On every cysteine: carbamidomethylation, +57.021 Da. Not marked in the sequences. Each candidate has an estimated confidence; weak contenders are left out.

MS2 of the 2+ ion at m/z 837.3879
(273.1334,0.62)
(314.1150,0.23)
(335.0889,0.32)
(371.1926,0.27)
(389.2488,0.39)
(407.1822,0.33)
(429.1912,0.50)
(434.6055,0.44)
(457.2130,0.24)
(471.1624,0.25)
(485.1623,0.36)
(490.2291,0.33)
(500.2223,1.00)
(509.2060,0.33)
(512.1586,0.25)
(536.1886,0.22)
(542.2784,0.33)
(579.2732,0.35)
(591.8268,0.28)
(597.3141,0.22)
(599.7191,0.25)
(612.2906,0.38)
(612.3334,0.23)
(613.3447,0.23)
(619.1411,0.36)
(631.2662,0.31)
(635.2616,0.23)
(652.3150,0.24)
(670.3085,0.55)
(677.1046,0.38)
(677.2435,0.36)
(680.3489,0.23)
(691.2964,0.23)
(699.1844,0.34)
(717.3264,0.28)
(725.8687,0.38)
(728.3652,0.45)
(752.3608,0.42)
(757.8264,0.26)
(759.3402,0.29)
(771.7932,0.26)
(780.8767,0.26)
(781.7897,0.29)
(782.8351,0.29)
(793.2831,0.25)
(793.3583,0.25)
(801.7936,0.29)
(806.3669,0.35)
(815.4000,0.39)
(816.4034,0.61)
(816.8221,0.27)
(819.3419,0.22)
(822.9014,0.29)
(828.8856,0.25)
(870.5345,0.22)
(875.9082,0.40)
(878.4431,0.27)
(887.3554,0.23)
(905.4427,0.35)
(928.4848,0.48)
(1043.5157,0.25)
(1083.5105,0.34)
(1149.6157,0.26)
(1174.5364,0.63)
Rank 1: NWQAMDLSDPNNLR
Confidence: very strong, 99%
Modifications: none; Chemical formula: C70H108N22O24S; Monoisotopic mass: 1672.7628 Da; Bonds covered: 7 of 13; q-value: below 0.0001; Neutral mass: 1672.761 Da; Residues whose order the peaks leave open: N1-Q3, P10-R14
Ion assignments: a2 (273.1334), b3 (429.1912), b4 (500.2223), y10-NH3^2+ (579.2732), y5 (613.3447), b5 (631.2662), y6 (728.3652), y7 (815.4000), precursor-NH3^2+ (828.8856), y8 (928.4848), y9 (1043.5157), y10 (1174.5364)

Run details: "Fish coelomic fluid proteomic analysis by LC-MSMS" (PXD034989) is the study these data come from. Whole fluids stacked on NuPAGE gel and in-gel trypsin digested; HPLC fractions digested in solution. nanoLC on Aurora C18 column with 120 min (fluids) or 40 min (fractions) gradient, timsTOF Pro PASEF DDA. The peptides come from proteins digested with trypsin. The instrument used was timsTOF Pro.